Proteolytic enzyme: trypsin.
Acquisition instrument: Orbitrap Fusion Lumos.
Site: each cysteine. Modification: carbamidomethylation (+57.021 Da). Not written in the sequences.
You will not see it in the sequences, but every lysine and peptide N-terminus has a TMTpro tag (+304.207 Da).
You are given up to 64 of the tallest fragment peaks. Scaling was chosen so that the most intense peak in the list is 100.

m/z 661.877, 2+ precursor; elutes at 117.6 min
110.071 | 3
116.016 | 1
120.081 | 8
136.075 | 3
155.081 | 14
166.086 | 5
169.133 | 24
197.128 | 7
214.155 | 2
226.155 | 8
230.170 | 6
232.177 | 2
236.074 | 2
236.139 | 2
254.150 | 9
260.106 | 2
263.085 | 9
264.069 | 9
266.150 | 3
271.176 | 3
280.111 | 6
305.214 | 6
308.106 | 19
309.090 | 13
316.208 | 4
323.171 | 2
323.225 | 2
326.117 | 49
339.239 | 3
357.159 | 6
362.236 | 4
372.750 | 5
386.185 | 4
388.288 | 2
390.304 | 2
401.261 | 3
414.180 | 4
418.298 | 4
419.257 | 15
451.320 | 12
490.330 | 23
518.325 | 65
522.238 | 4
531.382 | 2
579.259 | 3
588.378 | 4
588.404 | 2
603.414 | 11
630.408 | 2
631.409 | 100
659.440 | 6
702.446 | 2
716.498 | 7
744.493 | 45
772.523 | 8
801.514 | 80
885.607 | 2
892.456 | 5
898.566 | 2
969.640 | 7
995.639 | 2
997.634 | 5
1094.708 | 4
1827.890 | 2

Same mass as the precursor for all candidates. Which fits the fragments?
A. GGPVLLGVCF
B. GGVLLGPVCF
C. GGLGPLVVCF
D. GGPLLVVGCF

B fits best.

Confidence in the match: firm
Fragment matches: 631.409 b4, 801.514 b6, 518.325 b3, 326.117 y2, 744.493 b5, 169.133 int. PV-CO, 490.330 a3, 308.106 y2-H2O, 419.257 b2, 155.081 int. GP, 603.414 a4, 254.150 int. GPV, 120.081 imm F, 197.128 int. PV, 716.498 a5, 969.640 a8, 357.159 int. PVC, 305.214 whole tag, 166.086 y1, 997.634 b8, 414.180 int. GPVC, 362.236 b1, 522.238 y4, 579.259 y5, 260.106 int. VC, 898.566 b7